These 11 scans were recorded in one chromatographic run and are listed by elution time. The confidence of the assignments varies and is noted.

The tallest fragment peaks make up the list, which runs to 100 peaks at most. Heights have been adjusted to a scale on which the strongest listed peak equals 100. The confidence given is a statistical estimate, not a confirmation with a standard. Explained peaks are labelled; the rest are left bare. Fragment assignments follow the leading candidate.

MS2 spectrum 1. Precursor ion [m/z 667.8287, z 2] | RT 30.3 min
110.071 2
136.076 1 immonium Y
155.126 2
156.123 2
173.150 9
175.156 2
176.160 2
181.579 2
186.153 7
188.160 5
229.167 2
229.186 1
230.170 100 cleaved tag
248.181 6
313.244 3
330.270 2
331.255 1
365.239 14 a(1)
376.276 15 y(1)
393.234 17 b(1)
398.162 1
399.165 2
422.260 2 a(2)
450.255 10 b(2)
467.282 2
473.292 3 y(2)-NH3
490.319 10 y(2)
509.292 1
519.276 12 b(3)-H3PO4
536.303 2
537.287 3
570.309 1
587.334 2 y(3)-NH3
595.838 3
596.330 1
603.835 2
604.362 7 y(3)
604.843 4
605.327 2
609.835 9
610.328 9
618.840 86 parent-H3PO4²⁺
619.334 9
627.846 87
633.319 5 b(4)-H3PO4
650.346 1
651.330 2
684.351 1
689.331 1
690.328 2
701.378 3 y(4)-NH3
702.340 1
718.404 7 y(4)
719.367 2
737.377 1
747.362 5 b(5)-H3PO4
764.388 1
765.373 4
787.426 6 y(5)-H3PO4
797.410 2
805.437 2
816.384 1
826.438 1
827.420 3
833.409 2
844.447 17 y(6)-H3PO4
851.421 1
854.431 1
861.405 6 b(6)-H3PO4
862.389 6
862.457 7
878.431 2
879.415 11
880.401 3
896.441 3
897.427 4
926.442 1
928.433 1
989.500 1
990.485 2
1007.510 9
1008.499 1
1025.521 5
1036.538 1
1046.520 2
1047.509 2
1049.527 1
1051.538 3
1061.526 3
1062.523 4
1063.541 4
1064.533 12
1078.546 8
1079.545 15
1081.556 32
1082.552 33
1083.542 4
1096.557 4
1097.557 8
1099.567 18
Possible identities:
* [TMT6plex]-YGS[Phospho]NNNK[TMT6plex] | firm, 99%
Observed mass: 1333.643 Da

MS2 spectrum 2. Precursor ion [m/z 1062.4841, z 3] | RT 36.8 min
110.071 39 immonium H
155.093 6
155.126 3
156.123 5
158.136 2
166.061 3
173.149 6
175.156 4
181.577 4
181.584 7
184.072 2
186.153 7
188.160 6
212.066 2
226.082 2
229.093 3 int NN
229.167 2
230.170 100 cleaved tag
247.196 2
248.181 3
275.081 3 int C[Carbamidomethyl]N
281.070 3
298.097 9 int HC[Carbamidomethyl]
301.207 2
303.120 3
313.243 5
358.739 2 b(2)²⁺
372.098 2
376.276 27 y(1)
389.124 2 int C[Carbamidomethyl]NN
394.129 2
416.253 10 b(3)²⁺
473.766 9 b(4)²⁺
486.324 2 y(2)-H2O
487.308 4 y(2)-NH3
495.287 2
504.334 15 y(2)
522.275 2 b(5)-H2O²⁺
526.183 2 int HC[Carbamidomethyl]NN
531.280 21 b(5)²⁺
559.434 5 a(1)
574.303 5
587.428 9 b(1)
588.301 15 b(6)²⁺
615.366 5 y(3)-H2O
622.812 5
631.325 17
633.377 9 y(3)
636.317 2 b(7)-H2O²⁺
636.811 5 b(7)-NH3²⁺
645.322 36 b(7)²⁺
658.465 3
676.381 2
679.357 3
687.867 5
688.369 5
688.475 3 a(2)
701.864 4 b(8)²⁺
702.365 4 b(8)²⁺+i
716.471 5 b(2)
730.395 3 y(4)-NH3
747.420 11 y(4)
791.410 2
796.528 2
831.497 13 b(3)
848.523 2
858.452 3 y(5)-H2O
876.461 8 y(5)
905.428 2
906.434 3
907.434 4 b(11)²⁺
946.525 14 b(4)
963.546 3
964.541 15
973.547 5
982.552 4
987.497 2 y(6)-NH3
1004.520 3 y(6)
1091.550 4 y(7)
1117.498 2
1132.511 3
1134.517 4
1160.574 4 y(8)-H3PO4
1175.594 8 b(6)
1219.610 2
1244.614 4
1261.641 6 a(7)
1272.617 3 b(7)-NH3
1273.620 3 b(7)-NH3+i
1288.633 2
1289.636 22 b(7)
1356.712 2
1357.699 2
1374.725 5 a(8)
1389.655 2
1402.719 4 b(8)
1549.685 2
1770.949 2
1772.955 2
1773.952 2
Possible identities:
* [TMT6plex]-K[TMT6plex]EDDDNNIHC[Carbamidomethyl]NNS[Phospho]SQENEQK[TMT6plex] | good, 90%
* [TMT6plex]-K[TMT6plex]EDDDNNIHC[Carbamidomethyl]NNSS[Phospho]QENEQK[TMT6plex] | speculative, 5%
Too few site-determining ions to place the modification firmly.
Observed mass: 3184.430 Da

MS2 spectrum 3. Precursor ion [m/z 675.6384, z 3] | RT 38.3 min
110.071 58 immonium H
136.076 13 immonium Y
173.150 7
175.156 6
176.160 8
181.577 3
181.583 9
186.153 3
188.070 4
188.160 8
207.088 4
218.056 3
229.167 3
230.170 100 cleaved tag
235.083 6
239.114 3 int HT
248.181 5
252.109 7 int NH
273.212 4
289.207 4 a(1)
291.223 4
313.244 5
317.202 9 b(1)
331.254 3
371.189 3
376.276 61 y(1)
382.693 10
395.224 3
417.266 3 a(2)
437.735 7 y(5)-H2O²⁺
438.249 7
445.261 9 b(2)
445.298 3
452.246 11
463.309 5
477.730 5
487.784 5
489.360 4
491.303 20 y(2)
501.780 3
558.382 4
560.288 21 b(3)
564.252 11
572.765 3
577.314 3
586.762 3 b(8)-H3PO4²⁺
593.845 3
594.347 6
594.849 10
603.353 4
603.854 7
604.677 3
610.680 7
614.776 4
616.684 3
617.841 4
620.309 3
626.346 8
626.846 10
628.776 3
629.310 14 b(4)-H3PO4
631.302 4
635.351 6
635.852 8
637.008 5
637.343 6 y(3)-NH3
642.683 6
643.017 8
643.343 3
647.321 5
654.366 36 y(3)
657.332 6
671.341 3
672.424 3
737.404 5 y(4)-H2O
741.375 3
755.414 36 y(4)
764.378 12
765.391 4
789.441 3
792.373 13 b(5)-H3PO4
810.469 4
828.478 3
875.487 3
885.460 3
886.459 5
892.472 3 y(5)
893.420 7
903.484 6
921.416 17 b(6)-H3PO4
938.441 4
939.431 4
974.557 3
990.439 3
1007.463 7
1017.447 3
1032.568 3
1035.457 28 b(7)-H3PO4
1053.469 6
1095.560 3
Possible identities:
* [TMT6plex]-SQDS[Phospho]YENHTYDK[TMT6plex] | firm, 99%
Observed mass: 2023.893 Da

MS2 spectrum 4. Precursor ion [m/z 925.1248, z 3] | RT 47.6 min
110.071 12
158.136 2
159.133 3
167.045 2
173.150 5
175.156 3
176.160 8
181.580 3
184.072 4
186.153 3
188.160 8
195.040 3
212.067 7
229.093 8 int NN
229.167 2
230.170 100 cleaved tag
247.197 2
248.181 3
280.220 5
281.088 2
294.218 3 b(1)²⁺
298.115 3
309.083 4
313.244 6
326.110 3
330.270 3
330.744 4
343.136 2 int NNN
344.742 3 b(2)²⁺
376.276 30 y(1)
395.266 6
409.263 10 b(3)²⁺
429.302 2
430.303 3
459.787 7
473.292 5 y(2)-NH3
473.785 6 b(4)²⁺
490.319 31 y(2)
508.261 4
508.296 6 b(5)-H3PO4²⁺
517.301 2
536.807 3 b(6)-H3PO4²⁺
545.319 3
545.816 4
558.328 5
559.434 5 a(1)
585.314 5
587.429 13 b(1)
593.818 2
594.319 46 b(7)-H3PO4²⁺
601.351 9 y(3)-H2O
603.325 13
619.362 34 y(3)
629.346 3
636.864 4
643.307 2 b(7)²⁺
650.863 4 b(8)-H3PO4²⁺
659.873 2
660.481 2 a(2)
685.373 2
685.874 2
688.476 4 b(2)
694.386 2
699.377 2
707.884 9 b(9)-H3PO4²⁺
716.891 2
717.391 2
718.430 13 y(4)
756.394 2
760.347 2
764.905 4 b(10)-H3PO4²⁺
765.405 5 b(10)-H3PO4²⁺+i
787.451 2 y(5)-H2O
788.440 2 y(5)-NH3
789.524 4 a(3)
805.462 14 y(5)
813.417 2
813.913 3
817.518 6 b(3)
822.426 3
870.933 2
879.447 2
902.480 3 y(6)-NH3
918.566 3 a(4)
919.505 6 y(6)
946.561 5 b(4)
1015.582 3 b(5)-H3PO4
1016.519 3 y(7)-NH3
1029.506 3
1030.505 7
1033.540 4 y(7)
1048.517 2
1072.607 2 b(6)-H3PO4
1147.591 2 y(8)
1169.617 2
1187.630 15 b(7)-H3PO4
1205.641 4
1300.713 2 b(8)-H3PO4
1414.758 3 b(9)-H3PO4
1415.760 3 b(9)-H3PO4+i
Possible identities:
* [TMT6plex]-K[TMT6plex]TEES[Phospho]GDLNNNNNSVENK[TMT6plex] | firm, 99%
Observed mass: 2772.353 Da

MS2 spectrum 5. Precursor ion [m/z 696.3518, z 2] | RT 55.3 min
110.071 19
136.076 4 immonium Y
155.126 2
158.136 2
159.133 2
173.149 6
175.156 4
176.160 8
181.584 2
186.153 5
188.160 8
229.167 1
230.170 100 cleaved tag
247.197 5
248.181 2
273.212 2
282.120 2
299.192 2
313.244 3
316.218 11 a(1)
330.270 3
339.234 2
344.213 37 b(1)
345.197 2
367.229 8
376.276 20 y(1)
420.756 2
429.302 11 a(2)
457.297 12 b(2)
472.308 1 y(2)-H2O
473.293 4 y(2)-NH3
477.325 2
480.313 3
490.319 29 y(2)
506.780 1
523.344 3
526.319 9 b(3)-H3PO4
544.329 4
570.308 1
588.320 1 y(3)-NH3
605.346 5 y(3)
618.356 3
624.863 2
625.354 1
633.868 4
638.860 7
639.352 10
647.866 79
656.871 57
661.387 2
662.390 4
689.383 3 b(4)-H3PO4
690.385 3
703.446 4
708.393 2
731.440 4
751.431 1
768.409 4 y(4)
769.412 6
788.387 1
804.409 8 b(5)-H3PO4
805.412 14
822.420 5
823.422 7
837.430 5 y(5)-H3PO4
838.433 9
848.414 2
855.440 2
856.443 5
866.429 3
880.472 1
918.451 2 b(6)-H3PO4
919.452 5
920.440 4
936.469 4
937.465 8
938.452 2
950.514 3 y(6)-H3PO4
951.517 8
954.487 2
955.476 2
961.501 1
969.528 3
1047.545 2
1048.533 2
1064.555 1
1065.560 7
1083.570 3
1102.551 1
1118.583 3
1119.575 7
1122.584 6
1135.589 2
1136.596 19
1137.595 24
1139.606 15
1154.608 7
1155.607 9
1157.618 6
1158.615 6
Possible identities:
* [TMT6plex]-NLS[Phospho]YDNK[TMT6plex] | tentative, 50%
* [TMT6plex]-NIS[Phospho]YDNK[TMT6plex] | tentative, 50%
The I/L forms fit the peaks equally well.
Observed mass: 1390.689 Da

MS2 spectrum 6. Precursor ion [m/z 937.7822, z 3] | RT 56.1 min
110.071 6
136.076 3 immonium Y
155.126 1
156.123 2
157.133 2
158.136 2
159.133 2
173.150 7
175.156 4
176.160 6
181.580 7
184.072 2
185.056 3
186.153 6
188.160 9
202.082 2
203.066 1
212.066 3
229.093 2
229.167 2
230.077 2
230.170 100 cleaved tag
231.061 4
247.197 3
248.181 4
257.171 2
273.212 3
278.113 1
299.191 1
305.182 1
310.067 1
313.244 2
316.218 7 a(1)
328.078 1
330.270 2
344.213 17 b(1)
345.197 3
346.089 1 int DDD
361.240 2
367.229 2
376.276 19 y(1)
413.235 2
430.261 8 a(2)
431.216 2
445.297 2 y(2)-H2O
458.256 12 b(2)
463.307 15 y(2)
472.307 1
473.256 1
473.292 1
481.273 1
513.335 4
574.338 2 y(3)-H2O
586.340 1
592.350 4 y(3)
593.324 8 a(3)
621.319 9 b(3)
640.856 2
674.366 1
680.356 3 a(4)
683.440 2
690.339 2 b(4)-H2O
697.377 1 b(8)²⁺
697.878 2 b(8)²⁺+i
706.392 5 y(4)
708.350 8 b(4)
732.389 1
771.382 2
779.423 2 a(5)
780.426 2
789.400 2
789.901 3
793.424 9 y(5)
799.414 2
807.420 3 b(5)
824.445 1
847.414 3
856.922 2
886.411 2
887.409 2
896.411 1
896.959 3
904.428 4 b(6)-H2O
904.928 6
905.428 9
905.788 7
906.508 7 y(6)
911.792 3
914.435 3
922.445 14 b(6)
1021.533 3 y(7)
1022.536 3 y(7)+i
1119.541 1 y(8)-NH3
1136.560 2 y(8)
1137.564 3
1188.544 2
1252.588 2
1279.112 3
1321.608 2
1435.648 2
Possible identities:
* [TMT6plex]-NNYSVDK[TMT6plex]NS[Phospho]DDDISNESK[TMT6plex] | firm, 99%
Observed mass: 2810.325 Da

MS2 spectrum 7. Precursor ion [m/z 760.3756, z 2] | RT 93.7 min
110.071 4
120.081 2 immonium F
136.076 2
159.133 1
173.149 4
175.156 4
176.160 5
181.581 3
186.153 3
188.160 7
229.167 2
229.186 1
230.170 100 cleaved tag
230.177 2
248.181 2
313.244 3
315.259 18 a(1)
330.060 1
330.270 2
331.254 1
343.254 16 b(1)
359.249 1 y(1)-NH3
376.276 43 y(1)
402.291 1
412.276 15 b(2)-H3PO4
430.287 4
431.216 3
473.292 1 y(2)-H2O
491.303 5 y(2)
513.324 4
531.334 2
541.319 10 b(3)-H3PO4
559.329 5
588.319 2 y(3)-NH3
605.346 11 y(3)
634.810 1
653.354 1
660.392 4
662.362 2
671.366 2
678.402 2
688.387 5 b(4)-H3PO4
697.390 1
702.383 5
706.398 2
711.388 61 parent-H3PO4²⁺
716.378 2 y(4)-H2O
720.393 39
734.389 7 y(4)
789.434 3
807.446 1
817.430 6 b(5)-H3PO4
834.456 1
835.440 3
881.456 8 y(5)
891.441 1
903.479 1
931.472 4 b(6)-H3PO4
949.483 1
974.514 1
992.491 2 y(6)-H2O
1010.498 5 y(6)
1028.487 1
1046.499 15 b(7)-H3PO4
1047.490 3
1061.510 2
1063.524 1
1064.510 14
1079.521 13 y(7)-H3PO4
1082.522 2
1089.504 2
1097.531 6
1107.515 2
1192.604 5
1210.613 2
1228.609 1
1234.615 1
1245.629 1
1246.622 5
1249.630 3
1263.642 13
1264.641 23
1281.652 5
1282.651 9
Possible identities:
* [TMT6plex]-IS[Phospho]EFENDK[TMT6plex] | firm, 99%
Observed mass: 1518.737 Da

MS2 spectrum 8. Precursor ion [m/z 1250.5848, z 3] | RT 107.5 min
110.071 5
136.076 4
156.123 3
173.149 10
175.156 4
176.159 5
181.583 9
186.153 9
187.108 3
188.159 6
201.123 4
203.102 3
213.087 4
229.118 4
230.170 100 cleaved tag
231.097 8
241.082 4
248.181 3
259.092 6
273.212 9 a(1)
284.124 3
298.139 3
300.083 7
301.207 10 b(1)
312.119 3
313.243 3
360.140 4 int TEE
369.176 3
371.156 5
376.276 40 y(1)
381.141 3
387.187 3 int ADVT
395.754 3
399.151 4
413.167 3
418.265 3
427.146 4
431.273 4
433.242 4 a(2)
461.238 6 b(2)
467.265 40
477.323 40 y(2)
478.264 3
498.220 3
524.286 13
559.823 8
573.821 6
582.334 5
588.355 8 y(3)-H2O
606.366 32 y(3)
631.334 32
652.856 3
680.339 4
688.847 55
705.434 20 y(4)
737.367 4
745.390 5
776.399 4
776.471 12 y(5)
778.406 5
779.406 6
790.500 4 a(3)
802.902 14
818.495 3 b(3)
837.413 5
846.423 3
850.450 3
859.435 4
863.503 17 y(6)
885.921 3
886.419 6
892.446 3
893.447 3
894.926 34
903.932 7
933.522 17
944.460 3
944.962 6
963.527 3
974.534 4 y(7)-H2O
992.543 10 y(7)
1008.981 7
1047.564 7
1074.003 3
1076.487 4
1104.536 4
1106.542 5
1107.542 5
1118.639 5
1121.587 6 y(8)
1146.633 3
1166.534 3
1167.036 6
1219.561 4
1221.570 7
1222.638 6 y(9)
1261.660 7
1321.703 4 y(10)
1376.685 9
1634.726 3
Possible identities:
* [TMT6plex]-AC[Carbamidomethyl]K[TMT6plex]NNVDDLDS[Phospho]DVEEADVTEESAVETK[TMT6plex] | firm, 99%
Observed mass: 3748.733 Da

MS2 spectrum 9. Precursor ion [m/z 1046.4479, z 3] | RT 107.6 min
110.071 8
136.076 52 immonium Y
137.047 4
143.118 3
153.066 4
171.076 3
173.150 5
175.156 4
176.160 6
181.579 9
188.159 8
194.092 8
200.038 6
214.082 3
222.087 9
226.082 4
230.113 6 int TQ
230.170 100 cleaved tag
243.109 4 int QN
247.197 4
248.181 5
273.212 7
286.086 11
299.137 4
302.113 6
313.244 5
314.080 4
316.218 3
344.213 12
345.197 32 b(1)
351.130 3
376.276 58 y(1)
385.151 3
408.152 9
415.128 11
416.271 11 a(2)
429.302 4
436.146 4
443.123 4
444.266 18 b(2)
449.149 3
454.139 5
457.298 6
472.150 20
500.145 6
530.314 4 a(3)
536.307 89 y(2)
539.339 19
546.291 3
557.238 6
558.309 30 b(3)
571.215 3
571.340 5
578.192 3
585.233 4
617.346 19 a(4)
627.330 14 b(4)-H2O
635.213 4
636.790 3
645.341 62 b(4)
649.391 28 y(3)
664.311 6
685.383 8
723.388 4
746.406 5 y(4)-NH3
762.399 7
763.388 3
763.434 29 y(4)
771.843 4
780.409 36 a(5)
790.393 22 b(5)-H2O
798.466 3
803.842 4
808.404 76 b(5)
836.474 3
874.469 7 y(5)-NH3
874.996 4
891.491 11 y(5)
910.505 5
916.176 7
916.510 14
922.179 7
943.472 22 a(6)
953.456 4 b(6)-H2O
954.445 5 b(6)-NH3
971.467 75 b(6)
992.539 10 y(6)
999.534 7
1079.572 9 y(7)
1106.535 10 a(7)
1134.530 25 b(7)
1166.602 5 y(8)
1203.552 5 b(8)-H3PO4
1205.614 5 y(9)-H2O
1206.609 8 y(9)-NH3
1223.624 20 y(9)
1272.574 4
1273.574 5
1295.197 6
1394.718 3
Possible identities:
* [TMT6plex]-DVNSYYYS[Phospho]S[Phospho]M[Oxidation]EGIGSSTQNIC[Carbamidomethyl]K[TMT6plex] | firm, 98%
Observed mass: 3136.322 Da

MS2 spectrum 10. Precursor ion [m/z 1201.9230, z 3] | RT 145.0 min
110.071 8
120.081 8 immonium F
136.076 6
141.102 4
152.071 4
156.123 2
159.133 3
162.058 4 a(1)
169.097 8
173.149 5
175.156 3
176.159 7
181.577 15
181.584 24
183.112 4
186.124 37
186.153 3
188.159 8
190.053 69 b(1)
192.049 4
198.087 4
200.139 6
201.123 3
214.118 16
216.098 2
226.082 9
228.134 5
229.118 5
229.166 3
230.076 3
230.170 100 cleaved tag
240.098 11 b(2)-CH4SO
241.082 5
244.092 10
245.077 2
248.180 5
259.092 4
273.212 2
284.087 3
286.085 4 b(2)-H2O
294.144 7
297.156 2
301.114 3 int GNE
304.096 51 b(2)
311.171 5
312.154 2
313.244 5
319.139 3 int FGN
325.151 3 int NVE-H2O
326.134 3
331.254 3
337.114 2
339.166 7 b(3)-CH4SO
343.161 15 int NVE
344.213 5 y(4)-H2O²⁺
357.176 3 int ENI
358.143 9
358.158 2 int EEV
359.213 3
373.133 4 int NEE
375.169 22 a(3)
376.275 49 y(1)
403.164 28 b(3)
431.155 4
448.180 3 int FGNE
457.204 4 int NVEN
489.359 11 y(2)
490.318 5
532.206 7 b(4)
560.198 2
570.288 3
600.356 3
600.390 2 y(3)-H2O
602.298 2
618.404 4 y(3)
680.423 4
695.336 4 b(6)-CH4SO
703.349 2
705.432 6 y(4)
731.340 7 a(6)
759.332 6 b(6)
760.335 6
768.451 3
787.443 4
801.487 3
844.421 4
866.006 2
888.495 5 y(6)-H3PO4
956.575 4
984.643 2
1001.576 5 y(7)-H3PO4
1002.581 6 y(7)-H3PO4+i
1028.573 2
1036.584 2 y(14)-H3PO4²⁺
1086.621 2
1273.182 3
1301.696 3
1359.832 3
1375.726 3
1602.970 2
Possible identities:
* [Acetyl]-M[Oxidation]NVENIFGNEEVNVEEIEK[TMT6plex]LS[Phospho]NSEIK[TMT6plex] | good, 85%
Observed mass: 3602.747 Da

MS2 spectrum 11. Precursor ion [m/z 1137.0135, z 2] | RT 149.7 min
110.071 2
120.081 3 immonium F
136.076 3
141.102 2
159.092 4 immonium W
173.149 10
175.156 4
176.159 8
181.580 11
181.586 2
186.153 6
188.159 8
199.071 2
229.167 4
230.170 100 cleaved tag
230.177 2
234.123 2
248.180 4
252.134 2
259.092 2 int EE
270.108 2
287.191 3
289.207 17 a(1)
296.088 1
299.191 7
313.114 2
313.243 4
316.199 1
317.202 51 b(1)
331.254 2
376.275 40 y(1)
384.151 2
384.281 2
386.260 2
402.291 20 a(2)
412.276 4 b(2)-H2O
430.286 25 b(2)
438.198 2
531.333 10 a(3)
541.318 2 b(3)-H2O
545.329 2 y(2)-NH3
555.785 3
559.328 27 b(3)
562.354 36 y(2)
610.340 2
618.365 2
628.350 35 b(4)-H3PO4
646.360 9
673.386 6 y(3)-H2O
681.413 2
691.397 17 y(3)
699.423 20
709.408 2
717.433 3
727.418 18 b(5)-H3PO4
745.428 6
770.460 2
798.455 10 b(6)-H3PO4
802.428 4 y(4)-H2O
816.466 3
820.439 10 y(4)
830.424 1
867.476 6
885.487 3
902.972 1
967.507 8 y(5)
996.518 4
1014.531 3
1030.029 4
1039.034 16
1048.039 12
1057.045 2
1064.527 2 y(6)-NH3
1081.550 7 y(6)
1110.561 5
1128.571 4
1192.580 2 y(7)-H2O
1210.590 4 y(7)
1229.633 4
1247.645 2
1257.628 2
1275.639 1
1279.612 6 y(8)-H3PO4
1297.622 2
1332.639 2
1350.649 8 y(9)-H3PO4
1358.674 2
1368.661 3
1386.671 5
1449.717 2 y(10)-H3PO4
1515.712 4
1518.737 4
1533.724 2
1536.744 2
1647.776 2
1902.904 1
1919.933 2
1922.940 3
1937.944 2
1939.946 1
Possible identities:
* [TMT6plex]-SIES[Phospho]VAS[Phospho]ENFEEWK[TMT6plex] | firm, 99%
Observed mass: 2272.012 Da

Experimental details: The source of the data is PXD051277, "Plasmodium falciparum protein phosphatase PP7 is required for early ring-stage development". The sample was taken from Plasmodium falciparum 3D7. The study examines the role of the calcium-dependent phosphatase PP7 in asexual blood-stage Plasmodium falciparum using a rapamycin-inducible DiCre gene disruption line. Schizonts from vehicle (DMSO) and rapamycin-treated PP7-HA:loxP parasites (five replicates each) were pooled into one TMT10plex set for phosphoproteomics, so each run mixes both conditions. Experimental condition: strain: 3D7 DiCre PP7-HA:loxP; material: schizonts (saponin-lysed parasite pellet); medium: RPMI 1640 with Albumax II in human erythrocytes; extract: SMOAC phosphopeptide enrichment, basic reversed-phase fractionation; tmt channels: vehicle (DMSO) vs rapamycin-induced PP7 disruption, 5 each; fraction: fraction 4. Digest: trypsin. Acquisition: HCD on Orbitrap Eclipse.